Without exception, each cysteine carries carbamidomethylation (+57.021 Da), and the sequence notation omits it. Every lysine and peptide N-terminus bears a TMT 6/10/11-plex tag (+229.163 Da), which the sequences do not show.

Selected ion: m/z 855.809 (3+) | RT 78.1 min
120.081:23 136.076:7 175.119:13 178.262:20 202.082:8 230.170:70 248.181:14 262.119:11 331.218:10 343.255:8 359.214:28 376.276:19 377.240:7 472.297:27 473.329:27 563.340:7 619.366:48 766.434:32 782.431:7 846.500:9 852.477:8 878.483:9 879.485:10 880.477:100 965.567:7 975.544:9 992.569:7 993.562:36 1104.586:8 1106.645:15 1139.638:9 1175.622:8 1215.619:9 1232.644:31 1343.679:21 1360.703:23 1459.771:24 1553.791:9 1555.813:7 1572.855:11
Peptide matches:
1. EIFFNILVQGAEEANKER: 99%
Elemental formula: C110[13C]8H187N27[15N]2O34
Matched intensity: 75%
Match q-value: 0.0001
Measured neutral mass: 2564.405 Da
Order not fixed by the main ion series: A14-E17
Peak identities: 120.081 = immonium F; 175.119 = y1+; 230.170 = tag ion; 262.119 = int(FN); 359.214 = b1+; 472.297 = b2+; 619.366 = b3+; 766.434 = b4+; 846.500 = y5+; 852.477 = a5+; 880.477 = b5+; 965.567 = a6+; 975.544 = y6+; 993.562 = b6+; 1104.586 = y7+; 1106.645 = b7+; 1175.622 = y8+; 1215.619 = y9-NH3+; 1232.644 = y9+; 1343.679 = y10-NH3+; 1360.703 = y10+; 1459.771 = y11+; 1572.855 = y12+

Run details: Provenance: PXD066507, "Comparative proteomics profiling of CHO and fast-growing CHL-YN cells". Sample: Cricetulus griseus. Sample details: tmt channels: CHO-K1-IgG cells, CHL-YN-IgG cells, lung tissue (triplicates); fraction: 24. The protease here was trypsin. Spectra from Orbitrap Fusion Lumos, fragmentation method HCD.